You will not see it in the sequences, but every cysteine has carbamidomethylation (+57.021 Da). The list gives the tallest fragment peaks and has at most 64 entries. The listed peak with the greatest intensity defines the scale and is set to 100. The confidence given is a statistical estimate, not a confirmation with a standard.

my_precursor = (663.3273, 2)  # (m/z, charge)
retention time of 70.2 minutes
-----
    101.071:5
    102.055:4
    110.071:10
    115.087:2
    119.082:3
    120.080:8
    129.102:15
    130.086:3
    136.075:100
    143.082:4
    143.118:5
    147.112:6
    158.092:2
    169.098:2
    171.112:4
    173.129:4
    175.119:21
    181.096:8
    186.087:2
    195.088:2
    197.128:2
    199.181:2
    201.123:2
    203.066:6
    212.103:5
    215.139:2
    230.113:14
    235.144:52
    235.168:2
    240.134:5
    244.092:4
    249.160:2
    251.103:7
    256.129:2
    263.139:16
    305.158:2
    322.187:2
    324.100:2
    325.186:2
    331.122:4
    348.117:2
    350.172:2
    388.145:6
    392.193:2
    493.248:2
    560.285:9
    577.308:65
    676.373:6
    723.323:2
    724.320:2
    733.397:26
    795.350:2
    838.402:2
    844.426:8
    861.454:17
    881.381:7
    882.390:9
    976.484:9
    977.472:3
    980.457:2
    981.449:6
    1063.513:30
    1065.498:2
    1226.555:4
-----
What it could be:
1. VYSDQGVPASFR, 99%
PTMs: none
Formula: C59H88N16O19
Precursor error: -0.8 ppm
Matched intensity: 73%
Bond coverage: 8 of 11
Neutral mass: 1324.640 Da
Order taken from the database: V1-Y2, P8-S10
Assigned peaks: immonium Q at 101.071; immonium F at 120.080; immonium Y at 136.075; y1-NH3 at 158.092; int PA at 169.098; y1 at 175.119; int QG at 186.087; int VP at 197.128; int SD at 203.066; a2 at 235.144; int DQ at 244.092; int YS at 251.103; int PAS at 256.129; b2 at 263.139; y2-NH3 at 305.158; y2 at 322.187; int GVPA at 325.186; int SDQ at 331.122; b3 at 350.172; int SDQG at 388.145; y3-NH3 at 392.193; y5-NH3 at 560.285; y5 at 577.308; y6 at 676.373; y7 at 733.397; y8-NH3 at 844.426; y8 at 861.454; y9 at 976.484; y10 at 1063.513

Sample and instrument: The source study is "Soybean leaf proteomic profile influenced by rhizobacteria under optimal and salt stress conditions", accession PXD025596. This sample is of Glycine max origin. Sample details: material: leaf; setting: growth chamber, vermiculite; time: 28 days after planting. Digest: trypsin. MS instrument: Q Exactive HF.